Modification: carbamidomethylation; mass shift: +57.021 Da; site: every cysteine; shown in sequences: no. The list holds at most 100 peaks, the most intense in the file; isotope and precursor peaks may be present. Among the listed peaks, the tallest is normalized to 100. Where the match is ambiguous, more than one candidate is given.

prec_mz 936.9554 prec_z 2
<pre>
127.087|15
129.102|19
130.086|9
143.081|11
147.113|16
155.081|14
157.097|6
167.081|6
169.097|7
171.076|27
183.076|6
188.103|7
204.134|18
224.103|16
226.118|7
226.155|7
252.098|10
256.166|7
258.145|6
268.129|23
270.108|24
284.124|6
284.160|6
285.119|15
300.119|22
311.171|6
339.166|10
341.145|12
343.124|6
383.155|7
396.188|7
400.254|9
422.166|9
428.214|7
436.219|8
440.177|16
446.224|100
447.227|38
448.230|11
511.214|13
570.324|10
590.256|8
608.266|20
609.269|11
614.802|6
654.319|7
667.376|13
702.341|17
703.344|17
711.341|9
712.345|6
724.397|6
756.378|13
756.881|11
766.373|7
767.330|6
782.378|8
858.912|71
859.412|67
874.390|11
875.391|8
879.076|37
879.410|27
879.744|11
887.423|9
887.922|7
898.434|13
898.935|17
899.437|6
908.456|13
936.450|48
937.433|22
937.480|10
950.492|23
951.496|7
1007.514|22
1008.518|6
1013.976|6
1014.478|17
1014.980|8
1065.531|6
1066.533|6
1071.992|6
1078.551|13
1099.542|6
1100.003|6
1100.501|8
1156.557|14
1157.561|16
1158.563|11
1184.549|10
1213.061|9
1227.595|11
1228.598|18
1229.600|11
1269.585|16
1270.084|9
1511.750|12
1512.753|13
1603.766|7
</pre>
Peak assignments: 147.113 y1 +K, 204.134 y2 +G, 400.254 y4 +PV, 570.324 y6 +P[Oxidation]G, 667.376 y7 +P, 724.397 y8 +G, 950.492 y10 +P[Oxidation]P[Oxidation], 1007.514 y11 +G, 1078.551 y12 +A, 1603.766 y18, 858.912 y19²⁺ +P[Oxidation], 887.423 y20²⁺ +G, 157.097 b2 +VG, 130.086 y1-NH3, 129.102 a2, 268.129 int. P[Oxidation]GP, 284.124 int. GP[Oxidation]P[Oxidation], 311.171 int. GPVG, 341.145 int. GP[Oxidation]P[Oxidation]G, 859.412 y19²⁺ iso1, 887.922 y20²⁺ iso1, 951.496 y10 iso1, 1008.518 y11 iso1
Best candidate: VGP[Oxidation]P[Oxidation]GPSGNAGP[Oxidation]P[Oxidation]GPP[Oxidation]GPVGK
Est. probability: 0.75
Other candidates: none in contention
Observed mass: 1871.896 Da

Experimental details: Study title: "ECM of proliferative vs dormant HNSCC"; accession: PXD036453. The study covers Homo sapiens and Mus musculus. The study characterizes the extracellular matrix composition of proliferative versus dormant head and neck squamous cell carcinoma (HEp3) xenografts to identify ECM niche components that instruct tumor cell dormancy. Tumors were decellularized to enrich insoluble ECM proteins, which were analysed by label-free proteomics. Tumors mechanically disrupted, decellularized by sequential buffer extraction (CNCS kit) to enrich insoluble ECM; reduced (DTT), alkylated, PNGaseF-deglycosylated, Lys-C/trypsin digested, desalted; label-free LC-MS/MS on Orbitrap. Sample conditions: strain: HEp3; material: tumor xenograft; health: head and neck squamous cell carcinoma; tumor state: proliferative; extract: decellularized ECM-enriched insoluble fraction. Enzyme: trypsin. Instrument | LTQ Orbitrap Velos.